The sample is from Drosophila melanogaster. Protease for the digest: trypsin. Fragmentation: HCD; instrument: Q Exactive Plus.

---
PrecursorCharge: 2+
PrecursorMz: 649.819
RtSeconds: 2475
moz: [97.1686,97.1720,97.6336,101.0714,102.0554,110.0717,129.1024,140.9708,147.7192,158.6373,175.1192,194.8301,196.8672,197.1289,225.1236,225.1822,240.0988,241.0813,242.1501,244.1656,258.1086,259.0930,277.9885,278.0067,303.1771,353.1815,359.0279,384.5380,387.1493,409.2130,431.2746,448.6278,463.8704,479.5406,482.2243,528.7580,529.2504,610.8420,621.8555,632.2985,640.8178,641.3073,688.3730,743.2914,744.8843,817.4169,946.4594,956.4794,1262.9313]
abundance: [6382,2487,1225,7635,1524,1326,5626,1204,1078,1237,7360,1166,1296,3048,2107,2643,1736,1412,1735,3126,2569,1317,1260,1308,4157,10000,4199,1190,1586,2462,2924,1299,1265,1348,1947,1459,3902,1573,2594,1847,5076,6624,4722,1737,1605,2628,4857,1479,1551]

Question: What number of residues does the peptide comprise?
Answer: Residues: 10.

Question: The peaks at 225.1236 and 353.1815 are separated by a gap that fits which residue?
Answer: The difference is 128.0579, which corresponds to glutamine (Q), residue mass 128.0586.

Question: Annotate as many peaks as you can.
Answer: 101.0714 immonium Q; 102.0554 immonium E; 175.1192 y1; 197.1289 a2; 225.1236 b2; 240.0988 internal QE-H2O; 241.0813 internal EE-H2O; 242.1501 internal LQ; 258.1086 internal QE; 259.0930 internal EE; 303.1771 y2; 353.1815 b3; 387.1493 internal QEE; 409.2130 y6²⁺; 431.2746 y3; 482.2243 b4; 528.7580 y8-H2O²⁺; 529.2504 y8-NH3²⁺; 640.8178 precursor-H2O²⁺; 641.3073 precursor-NH3²⁺; 688.3730 y5; 817.4169 y6; 946.4594 y7

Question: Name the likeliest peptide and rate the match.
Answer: {"(pyro)-QLQEEQEKQR": "secure"}

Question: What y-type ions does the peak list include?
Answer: y1, y2, y3, y5, y6 and y7.

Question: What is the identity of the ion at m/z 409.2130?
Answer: m/z 409.2130 is identified as y6²⁺, representing the last 6 residues (EQEKQR), charge 2+.

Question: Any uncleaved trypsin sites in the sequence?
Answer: 1 altogether: after K8.

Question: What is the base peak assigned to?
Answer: The peak at m/z 353.1815 is b3: the first 3 residues (QLQ), charge 1+.